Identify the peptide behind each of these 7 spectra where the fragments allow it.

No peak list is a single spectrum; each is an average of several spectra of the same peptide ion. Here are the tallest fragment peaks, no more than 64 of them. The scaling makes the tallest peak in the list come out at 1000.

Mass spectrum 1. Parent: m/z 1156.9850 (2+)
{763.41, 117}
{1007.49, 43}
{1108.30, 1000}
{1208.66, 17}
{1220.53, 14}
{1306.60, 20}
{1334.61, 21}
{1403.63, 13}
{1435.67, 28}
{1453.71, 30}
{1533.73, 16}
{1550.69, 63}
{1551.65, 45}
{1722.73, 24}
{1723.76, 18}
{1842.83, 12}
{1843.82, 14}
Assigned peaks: 763.41 y7; 1007.49 y9; 1220.53 y11; 1334.61 y12; 1306.60 b11; 1435.67 b12; 1550.69 b13; 1722.73 b15; 1403.63 y13-H3PO4; 1843.82 y17-H3PO4; 1208.66 b11-H3PO4; 1533.73 b13-NH3; 1108.30 parent-H3PO4++; 1551.65 b13 isotope; 1723.76 b15 isotope
Matches:
  KNEVLNNS[Phospho]NNVEDGDNENSK (0.90)

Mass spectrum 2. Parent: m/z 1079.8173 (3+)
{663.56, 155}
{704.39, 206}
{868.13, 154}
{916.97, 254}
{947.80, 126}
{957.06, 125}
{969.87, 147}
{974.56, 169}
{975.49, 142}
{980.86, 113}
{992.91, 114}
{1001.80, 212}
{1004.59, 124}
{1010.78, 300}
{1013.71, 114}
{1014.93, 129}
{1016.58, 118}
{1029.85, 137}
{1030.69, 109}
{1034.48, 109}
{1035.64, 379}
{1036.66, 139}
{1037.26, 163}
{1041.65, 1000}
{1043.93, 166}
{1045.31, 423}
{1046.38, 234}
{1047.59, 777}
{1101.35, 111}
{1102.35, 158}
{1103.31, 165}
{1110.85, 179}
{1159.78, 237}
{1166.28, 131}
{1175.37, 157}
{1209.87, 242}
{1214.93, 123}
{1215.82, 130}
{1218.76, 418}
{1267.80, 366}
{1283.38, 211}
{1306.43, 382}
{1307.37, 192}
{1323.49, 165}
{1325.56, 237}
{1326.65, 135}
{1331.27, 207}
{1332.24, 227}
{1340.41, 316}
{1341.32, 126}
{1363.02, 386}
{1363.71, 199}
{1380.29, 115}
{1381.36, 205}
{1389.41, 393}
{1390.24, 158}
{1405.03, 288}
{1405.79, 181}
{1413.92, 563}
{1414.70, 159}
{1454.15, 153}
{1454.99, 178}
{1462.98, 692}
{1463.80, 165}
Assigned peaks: 1034.48 y8; 916.97 y16++; 974.56 y17++; 1159.78 y21++; 1267.80 y23++; 1332.24 y24++; 1389.41 y25++; 1462.98 y26++; 704.39 b6; 1045.31 b20++; 868.13 y16-H3PO4++; 1218.76 y23-H3PO4++; 1340.41 y25-H3PO4++; 1413.92 y26-H3PO4++; 1047.59 parent-H3PO4+++
Matches:
  [Acetyl]-SAIFNESELSGLDAHSAFGNNETS[Phospho]SFQKK (0.35)
  [Acetyl]-SAIFNESELSGLDAHSAFGNNETSS[Phospho]FQKK (0.30)
  [Acetyl]-SAIFNESELSGLDAHSAFGNNET[Phospho]SSFQKK (0.15)
  [Acetyl]-SAIFNESELSGLDAHS[Phospho]AFGNNETSSFQKK (0.05)

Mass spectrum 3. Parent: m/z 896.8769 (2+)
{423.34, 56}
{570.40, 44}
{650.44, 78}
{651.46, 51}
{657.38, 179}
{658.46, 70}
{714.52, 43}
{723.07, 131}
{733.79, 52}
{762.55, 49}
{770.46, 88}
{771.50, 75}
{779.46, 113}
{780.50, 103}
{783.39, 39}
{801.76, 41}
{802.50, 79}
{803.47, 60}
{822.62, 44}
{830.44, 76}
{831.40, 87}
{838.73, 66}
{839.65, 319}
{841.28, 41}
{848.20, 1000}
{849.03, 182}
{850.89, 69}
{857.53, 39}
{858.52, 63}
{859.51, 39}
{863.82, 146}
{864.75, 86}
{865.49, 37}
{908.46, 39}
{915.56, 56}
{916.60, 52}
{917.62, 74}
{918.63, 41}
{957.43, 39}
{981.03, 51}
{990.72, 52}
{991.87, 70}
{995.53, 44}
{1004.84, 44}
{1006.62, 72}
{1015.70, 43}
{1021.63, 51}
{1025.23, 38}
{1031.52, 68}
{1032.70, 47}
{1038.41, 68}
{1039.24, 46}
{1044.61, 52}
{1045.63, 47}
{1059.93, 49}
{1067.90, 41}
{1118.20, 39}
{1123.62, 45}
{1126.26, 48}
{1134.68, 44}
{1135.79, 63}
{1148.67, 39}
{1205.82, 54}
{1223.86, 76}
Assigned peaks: 423.34 y3; 570.40 y4; 657.38 y5; 770.46 y6; 917.62 y7; 1031.52 y8; 723.07 y12-H3PO4++; 1038.41 b9-H3PO4; 848.20 parent-H3PO4++; 658.46 y5 isotope; 918.63 y7 isotope; 1032.70 y8 isotope; 1039.24 b9-H3PO4 isotope
Matches:
  SYS[Phospho]DNDNFLSFYLK (0.85)
  S[Phospho]YSDNDNFLSFYLK (0.15)

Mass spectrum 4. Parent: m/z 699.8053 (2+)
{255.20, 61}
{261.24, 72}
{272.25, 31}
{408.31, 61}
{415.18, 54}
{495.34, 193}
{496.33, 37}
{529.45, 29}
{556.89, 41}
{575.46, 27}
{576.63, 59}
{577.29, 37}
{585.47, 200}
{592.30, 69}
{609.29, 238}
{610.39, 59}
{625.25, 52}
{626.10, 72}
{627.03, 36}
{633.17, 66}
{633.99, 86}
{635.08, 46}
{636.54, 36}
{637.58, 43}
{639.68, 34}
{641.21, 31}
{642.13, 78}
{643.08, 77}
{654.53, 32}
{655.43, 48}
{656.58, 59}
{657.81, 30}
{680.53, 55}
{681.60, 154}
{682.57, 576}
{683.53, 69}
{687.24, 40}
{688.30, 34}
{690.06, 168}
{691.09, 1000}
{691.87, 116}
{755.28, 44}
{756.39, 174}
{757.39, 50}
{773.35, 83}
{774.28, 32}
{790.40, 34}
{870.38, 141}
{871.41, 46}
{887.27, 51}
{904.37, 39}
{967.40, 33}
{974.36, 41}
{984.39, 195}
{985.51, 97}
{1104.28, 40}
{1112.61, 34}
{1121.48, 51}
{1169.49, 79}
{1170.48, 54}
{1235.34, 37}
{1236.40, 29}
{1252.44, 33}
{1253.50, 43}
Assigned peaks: 261.24 y2; 408.31 y3; 495.34 y4; 609.29 y5; 756.39 y6; 870.38 y7; 984.39 y8; 1112.61 y9; 1169.49 y10; 585.47 y10++; 415.18 b4; 790.40 b7; 904.37 b8; 1252.44 b11; 592.30 y5-NH3; 967.40 y8-NH3; 633.99 y11-H2O++; 625.25 b6-H2O; 773.35 b7-NH3; 887.27 b8-NH3; 974.36 b9-NH3; 1121.48 b10-NH3; 691.09 parent-H2O++; 496.33 y4 isotope; 610.39 y5 isotope; 757.39 y6 isotope; 774.28 b7-NH3 isotope; 871.41 y7 isotope; 985.51 y8 isotope; 1170.48 y10 isotope
Matches:
  NDGQNNFNSFNK (0.99)

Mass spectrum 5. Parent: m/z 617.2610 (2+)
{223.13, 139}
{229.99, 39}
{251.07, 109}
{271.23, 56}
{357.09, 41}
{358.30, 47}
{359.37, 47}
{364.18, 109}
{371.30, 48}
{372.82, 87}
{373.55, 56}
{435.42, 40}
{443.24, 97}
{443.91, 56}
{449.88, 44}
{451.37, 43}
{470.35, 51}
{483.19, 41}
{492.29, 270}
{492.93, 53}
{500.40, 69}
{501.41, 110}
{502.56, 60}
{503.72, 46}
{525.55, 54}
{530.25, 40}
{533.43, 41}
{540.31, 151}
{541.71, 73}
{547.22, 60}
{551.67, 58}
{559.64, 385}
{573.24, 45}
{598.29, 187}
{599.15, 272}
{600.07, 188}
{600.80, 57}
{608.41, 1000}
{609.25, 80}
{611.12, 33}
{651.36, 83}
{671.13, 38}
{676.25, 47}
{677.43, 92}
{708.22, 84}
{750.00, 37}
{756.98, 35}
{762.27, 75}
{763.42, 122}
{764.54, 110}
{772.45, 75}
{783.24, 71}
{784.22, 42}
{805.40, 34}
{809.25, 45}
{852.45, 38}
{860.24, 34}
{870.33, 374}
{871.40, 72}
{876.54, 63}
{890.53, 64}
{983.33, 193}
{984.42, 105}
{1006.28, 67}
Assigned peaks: 540.31 y4; 783.24 y6; 870.33 y7; 983.33 y8; 492.29 y8++; 251.07 b2; 364.18 b3; 772.45 y7-H3PO4; 443.24 y8-H3PO4++; 547.22 b5-H2O; 676.25 b6-H2O; 763.42 b7-H3PO4; 860.24 b8-H3PO4; 223.13 a2; 608.41 parent-H2O++; 784.22 y6 isotope; 871.40 y7 isotope; 984.42 y8 isotope
Matches:
  SYLSNES[Phospho]PTR (0.90)
  SYLSNESPT[Phospho]R (0.05)

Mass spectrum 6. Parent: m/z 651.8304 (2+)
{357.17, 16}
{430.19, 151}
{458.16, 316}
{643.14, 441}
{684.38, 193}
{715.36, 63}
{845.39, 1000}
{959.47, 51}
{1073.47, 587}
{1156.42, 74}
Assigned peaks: 845.39 y7; 1073.47 y9; 458.16 b4; 684.38 b6; 1156.42 b10; 715.36 y6-NH3; 430.19 a4; 643.14 parent-H2O++
Matches:
  TQDIIIDNNEK (0.90)

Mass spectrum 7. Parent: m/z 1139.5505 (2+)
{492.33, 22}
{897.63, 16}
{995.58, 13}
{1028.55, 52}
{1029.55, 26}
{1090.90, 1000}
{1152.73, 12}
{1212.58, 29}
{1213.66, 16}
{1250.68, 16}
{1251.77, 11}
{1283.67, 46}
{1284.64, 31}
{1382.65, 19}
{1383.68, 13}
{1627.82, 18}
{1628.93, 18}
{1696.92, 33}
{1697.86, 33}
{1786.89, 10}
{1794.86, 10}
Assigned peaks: 492.33 y4; 1028.55 y8; 1212.58 y10; 1283.67 y11; 1627.82 y14; 1794.86 y15; 995.58 b8; 1250.68 b11; 1786.89 b15; 1696.92 y15-H3PO4; 897.63 b8-H3PO4; 1152.73 b11-H3PO4; 1090.90 parent-H3PO4++; 1029.55 y8 isotope; 1213.66 y10 isotope; 1251.77 b11 isotope; 1284.64 y11 isotope; 1628.93 y14 isotope; 1697.86 y15-H3PO4 isotope
Matches:
  LNKKS[Phospho]NMVAAIYEEDAVFR (0.90)

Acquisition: Taxon: Plasmodium falciparum. Peptide fragmentation: CID. Low-resolution MS/MS; allow 0.5 m/z on fragment masses.